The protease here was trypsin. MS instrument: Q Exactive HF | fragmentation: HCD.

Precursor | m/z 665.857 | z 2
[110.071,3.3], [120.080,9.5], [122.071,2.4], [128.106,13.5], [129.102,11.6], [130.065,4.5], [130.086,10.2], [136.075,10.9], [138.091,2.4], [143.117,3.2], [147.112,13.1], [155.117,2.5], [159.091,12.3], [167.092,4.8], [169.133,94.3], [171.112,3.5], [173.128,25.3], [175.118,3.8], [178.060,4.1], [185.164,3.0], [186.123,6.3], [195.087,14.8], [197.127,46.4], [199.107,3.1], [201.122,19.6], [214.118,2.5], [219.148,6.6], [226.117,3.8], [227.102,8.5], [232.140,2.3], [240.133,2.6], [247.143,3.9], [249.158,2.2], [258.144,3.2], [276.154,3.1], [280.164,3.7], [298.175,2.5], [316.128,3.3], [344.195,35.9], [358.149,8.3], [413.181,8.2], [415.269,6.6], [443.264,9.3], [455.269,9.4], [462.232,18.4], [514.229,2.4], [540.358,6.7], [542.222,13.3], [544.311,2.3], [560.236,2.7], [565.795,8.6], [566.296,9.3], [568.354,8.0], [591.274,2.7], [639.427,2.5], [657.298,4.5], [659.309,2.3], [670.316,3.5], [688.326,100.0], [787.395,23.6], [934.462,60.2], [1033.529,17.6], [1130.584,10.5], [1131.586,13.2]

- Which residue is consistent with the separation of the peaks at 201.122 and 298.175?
  It works out to 97.053, which fits proline (P) (residue mass 97.053).

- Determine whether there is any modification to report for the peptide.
  No, nothing to report.

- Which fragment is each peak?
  {"y1": 147.112, "y2": 276.154, "y3": 462.232, "y4": 591.274, "y5": 688.326, "y6": 787.395, "y7": 934.462, "y8": 1033.529, "y9": 1130.584, "y9^2": 565.795, "b2": 201.122, "b3": 298.175, "b5": 544.311, "y1-H2O": 129.102, "y1-NH3": 130.086, "y2-H2O": 258.144, "y5-H2O": 670.316, "b3-H2O": 280.164, "a2": 173.128, "PV-CO internal": 169.133, "TP-CO internal": 171.112, "PV internal": 197.127, "TP internal": 199.107, "VF-CO internal": 219.148, "PE internal": 227.102, "VF internal": 247.143, "EW internal": 316.128, "PVF internal": 344.195, "PEW internal": 413.181, "PVFV internal": 443.264, "PEWE internal": 542.222, "immonium F": 120.080, "immonium W": 159.091, "y9^2 iso1": 566.296, "y9 iso1": 1131.586}

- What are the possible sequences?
  VTPVFVPEWEK
Probability correct: 0.99

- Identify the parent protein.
  (thale cress) hypothetical protein (AT9943_LOCUS16979, A0A7G2F1J5, Arabidopsis thaliana), residues 437 to 447 (other genes whose proteins hold it: 5).

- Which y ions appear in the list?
  y1, y2, y3, y4, y5, y6, y7, y8 and y9.

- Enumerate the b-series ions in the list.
  b2, b3 and b5.